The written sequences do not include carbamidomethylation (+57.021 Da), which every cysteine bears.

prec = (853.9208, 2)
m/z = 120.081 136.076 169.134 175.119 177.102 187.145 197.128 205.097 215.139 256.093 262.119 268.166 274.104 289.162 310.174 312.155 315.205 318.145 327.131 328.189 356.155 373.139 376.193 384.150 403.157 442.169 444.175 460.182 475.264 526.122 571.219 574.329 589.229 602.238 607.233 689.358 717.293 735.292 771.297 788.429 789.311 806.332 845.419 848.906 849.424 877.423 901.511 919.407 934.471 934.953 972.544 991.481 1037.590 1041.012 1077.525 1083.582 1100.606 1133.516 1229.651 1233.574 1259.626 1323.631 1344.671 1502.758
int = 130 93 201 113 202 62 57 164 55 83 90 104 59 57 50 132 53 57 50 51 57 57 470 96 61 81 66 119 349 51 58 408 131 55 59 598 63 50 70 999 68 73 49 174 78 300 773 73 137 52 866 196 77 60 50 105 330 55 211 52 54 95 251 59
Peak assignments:
F immonium: 120.081
y1: 175.119
a2: 177.102
b2: 205.097
internal GTD-H2O: 256.093
b3: 262.119
internal GTD: 274.104
y2: 289.162
internal IVD: 328.189
y3: 376.193
internal DEQA: 444.175
b5-H2O: 460.182
y4: 475.264
y5: 574.329
b6-H2O: 589.229
b6: 607.233
y6: 689.358
b7-H2O: 717.293
b7: 735.292
y7: 788.429
b8-NH3: 789.311
b8: 806.332
parent-NH3++: 845.419
y8: 901.511
b9: 919.407
y9: 972.544
y10-NH3: 1083.582
y10: 1100.606
b11: 1133.516
y11: 1229.651
y12: 1344.671
y14: 1502.758
Top hit: GFGTDEQAIVDVVSNR (high)
Elemental formula: C72H115N21O27
Error: -0.0 ppm
Share of listed intensity explained: 72%
From protein: Annexin A7 (Anxa7, Q07076)

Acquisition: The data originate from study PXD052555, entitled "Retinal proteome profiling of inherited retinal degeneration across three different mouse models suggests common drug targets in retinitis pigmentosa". Sample species: Mus musculus. Retinal proteomes of inherited retinal degeneration mouse models were compared with age- and sex-matched wild-type mice to find shared disease pathways and possible drug targets in retinitis pigmentosa. This set holds the rd10 cohort reared in darkness to postnatal day 28, then moved to cyclic light and sampled at postnatal day 38, with 6 rd10 and 6 wild-type retinas analysed by data-dependent acquisition. Sample conditions: material: retina; genotype: wild type; health: healthy; time: postnatal day 38; setting: dark rearing to postnatal day 28, then cyclic light rearing for 9 days; sex: female. Enzyme: trypsin. Note that the data were acquired on Q Exactive with HCD fragmentation.